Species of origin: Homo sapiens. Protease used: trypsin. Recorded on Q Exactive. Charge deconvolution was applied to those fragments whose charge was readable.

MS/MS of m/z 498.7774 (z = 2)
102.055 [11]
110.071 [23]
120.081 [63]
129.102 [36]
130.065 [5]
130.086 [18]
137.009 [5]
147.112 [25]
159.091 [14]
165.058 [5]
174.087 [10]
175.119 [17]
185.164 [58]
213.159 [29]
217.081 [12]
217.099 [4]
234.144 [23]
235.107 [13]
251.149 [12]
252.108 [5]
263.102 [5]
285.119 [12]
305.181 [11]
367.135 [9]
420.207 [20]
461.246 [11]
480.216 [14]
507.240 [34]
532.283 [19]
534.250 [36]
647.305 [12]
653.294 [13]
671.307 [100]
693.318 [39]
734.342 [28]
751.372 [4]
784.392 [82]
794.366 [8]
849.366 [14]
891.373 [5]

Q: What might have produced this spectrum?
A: LVIHNDGTK (prob. 99%)

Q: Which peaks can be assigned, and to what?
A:
y6: 671.307
y7: 784.392
a2: 185.164
y1-H2O: 129.102
y5: 534.250
b2: 213.159
y1: 147.112
H immonium: 110.071
y4: 420.207
y1-NH3: 130.086
int(IHND): 480.216
y6-H2O: 653.294
int(IH): 251.149
y3: 305.181
int(HND): 367.135
int(HN): 252.108

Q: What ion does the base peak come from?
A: What appears at m/z 671.307 is y6, namely the last 6 residues (HNDGTK), charge 1+.

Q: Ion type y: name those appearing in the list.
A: y1, y3, y4, y5, y6 and y7.

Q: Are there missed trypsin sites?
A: None present.

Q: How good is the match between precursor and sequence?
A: Since the calculated m/z is 498.7773, the error works out to +0.3 ppm.